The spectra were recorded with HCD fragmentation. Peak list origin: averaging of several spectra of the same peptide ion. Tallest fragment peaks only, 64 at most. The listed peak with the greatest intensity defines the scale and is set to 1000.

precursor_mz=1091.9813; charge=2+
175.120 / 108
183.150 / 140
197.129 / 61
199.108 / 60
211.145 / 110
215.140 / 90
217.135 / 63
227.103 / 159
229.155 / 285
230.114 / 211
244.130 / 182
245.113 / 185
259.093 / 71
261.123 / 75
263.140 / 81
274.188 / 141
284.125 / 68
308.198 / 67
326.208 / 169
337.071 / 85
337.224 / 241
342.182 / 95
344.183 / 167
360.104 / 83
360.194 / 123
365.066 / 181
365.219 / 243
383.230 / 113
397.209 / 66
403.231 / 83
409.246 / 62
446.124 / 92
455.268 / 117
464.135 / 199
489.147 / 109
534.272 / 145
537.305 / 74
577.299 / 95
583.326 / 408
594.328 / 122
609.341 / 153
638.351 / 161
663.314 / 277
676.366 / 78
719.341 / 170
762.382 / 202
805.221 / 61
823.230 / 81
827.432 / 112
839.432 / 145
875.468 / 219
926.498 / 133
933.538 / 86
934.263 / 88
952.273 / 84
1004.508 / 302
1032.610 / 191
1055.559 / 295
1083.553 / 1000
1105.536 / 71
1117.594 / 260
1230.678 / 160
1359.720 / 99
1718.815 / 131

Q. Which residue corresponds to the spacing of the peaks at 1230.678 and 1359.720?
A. The residue matching the gap of 129.042 is glutamate (E), residue mass 129.043.

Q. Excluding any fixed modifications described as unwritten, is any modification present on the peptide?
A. Yes, oxidation on M3.

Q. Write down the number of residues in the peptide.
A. Its length is 18 residues.

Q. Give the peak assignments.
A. 175.12 is y1 +R, 274.19 is y2 +V, 403.23 is y3 +E, 534.27 is y4 +M, 663.31 is y5 +E, 762.38 is y6 +V, 875.47 is y7 +L, 1004.51 is y8 +E, 1117.59 is y9 +L, 1230.68 is y10 +L, 1359.72 is y11 +E, 1718.82 is y14 +DDE, 360.10 is int DDE, 489.15 is int DDEE

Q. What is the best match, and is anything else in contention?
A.
1. CDM[Oxidation]VDDEELLELVEMEVR - 0.99

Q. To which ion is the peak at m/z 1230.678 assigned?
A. The peak at m/z 1230.678 comes from y10, that is, the last 10 residues (LLELVEMEVR), charge 1+.